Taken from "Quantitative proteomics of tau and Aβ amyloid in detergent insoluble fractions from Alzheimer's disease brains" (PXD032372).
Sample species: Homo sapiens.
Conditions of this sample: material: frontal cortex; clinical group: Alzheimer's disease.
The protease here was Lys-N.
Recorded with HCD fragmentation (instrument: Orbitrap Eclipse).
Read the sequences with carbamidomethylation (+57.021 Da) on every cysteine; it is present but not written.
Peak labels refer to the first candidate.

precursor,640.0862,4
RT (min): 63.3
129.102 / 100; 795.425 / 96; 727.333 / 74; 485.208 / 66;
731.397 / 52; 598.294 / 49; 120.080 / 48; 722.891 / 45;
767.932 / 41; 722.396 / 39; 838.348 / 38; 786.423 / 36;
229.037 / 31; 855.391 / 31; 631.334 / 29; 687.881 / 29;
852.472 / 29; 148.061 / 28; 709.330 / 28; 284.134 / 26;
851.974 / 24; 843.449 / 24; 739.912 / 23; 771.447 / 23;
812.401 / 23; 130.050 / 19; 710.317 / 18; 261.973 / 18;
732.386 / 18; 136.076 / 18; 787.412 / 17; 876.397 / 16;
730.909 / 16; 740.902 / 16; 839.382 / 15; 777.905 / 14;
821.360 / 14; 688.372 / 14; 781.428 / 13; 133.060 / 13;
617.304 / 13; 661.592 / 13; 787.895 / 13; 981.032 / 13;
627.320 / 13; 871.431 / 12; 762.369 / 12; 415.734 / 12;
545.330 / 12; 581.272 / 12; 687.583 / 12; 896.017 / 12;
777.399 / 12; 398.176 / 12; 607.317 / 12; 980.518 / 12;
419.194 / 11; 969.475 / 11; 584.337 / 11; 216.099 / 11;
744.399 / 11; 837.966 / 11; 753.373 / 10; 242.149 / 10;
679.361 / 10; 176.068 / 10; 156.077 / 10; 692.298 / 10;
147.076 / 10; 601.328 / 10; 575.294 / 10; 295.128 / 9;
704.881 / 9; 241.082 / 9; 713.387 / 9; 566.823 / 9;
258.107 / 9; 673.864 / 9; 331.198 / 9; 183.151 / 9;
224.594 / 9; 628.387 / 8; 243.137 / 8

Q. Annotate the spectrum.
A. [(147.076, "y1 +Q"), (284.134, "y2 +H"), (398.176, "y3 +N"), (485.208, "y4 +S"), (598.294, "y5 +L"), (727.333, "y6 +E"), (855.391, "y7 +Q"), (331.198, "b3 +KTT"), (545.330, "b5 +TL"), (566.823, "b10^2+"), (631.334, "b11^2+ +E"), (687.881, "b12^2+ +L"), (731.397, "b13^2+ +S"), (795.425, "b14^2+ +Q"), (851.974, "b15^2+ +L"), (980.518, "b17^2+ +QE"), (130.050, "y1-NH3"), (581.272, "y5-NH3"), (709.330, "y6-H2O"), (710.317, "y6-NH3"), (419.194, "y7-H2O^2+"), (415.734, "b8-H2O^2+"), (679.361, "b12-NH3^2+"), (722.396, "b13-H2O^2+"), (722.891, "b13-NH3^2+"), (786.423, "b14-H2O^2+"), (843.449, "b15-NH3^2+"), (216.099, "internal SQ"), (242.149, "internal QL"), (258.107, "internal QE"), (852.472, "b15^2+ 13C")]

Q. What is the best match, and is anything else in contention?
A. KTTTLTTTQRELSQLQELSNHQ [confident]

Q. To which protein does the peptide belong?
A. Kinesin heavy chain isoform 5C (KIF5C, O60282), residues 522 to 543.

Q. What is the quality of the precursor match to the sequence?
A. The computed m/z is 640.0859; the error is therefore +0.5 ppm.

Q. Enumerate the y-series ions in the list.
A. y1, y2, y3, y4, y5, y6 and y7.